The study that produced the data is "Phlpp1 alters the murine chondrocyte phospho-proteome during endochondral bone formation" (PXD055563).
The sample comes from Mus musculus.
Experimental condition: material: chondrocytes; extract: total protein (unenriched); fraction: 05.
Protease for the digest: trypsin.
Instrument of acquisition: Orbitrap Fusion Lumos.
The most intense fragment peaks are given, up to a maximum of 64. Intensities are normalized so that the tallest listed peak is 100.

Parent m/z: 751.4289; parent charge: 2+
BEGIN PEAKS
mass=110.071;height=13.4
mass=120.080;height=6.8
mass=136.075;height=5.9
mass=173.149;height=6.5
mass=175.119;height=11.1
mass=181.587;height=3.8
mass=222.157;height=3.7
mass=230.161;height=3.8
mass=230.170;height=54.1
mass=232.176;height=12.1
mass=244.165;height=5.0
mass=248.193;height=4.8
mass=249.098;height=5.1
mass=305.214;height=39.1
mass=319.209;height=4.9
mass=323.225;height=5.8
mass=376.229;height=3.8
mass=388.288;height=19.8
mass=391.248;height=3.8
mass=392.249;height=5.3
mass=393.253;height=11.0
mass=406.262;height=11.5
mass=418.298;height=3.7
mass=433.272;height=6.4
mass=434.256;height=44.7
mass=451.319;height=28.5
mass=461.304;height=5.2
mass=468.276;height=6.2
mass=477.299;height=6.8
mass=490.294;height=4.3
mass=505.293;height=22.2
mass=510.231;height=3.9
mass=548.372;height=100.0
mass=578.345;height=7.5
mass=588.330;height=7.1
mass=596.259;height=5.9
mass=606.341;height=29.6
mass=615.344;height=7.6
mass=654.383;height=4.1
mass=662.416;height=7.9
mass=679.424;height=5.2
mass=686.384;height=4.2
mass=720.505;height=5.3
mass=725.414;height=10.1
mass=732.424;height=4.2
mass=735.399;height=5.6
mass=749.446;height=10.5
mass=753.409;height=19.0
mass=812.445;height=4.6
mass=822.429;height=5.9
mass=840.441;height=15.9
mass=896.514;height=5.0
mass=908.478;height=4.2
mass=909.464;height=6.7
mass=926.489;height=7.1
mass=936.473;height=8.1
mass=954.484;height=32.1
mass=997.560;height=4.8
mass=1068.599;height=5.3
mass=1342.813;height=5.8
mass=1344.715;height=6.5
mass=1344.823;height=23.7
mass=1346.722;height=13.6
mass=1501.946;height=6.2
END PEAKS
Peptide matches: {"(tmtpro)-EATFSNPK(tmtpro)": "99%"}
Chemical formula: C55[13C]14H110N12[15N]4O20 | Precursor error: -0.1 ppm | Matched intensity: 59% | Backbone bonds with an ion: 7 of 7 | Protein match: Cold shock domain-containing protein E1 (Csde1, Q91W50) | Neutral mass: 1500.843 Da | Residues whose order the peaks leave open: none
Peak annotations: Imm-F 120.080; cleaved tag 305.214; a1 406.262; b1 434.256; y1 451.319; a2 477.299; b2 505.293; y2 548.372; a3 578.345; b3-H2O 588.330; b3 606.341; y3 662.416; a4 725.414; y4-NH3 732.424; b4-H2O 735.399; y4 749.446; b4 753.409; a5 812.445; b5-H2O 822.429; b5 840.441; y5 896.514; a6 926.489; b6-H2O 936.473; b6 954.484; y6 997.560; y7 1068.599